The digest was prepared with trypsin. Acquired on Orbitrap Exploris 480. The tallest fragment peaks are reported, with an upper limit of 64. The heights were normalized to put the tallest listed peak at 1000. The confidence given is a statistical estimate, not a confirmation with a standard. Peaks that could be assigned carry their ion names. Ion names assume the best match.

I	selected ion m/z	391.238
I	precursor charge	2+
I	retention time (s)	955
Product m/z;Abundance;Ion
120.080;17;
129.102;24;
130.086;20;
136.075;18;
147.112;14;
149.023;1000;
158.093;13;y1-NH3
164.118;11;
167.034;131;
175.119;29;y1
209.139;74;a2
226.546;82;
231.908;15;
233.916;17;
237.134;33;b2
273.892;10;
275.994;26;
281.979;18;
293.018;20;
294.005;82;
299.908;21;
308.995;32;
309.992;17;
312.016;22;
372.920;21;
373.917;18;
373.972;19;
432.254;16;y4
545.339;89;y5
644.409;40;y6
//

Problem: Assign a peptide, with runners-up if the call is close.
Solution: HVLLSGR, 98%